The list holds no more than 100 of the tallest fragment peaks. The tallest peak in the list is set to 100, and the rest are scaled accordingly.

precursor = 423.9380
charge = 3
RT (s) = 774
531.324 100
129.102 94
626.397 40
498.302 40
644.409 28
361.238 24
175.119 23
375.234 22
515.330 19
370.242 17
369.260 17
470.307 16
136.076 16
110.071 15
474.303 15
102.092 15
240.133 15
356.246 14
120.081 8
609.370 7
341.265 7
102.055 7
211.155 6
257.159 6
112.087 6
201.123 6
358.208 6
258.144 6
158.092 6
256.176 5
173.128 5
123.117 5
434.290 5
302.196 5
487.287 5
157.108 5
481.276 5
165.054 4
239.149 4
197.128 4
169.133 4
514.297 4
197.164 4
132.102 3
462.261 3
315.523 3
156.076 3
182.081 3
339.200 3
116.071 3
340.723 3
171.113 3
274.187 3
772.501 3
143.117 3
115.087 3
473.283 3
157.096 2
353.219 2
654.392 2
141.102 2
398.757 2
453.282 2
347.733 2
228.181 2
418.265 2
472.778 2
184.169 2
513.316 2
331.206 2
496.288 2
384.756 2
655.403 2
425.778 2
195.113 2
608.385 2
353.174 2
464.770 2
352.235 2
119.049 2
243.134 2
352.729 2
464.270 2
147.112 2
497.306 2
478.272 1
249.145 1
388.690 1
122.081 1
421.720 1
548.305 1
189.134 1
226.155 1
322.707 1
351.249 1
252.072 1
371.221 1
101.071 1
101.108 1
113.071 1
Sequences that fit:
1. RVLEKLGVTVR: firm, 99%
Calculated monoisotopic mass: 1268.7929 Da
Share of listed intensity explained: 74%
Cleavages seen: 9 of 10
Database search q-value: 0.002
Source protein: Actin-related protein 2 (ACTR2, P61160)
Protein positions: 384-394
Species: Homo sapiens
Identified fragments:
101.108  imm. K
102.055  imm. E
112.087  imm. R-NH3
120.081  b2-NH3++
129.102  internal GV-CO
143.117  internal LG-CO
157.096  internal GV
157.108  y1-H2O
158.092  y1-NH3
171.113  internal LG
173.128  internal VT-CO
175.119  y1
201.123  internal VT
228.181  a2
239.149  b2-NH3
240.133  internal EK-H2O
243.134  internal LE
256.176  b2
257.159  y2-NH3
258.144  internal EK
274.187  y2
322.707  y6++
341.265  a3
351.249  b3-H2O
352.235  b3-NH3
358.208  y3-NH3
361.238  b6-H2O++
369.260  b3
370.242  b6++
375.234  y3
398.757  b7++
418.265  prec-NH3+++
470.307  a4
474.303  y4
481.276  b4-NH3
498.302  b4
513.316  y5-H2O
514.297  y5-NH3
531.324  y5
608.385  b5-H2O
609.370  b5-NH3
626.397  b5
644.409  y6
772.501  y7

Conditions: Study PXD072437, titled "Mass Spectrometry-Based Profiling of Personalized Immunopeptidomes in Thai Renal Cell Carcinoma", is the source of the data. Sample source (organism): Homo sapiens. Experimental condition: material: kidney tumour tissue; clinical group: renal cell carcinoma; extract: HLA class I immunopeptides (W6/32 immunoprecipitation); fraction: 2. These peptides were analyzed without prior protease digestion. Acquisition was done on Q Exactive HF.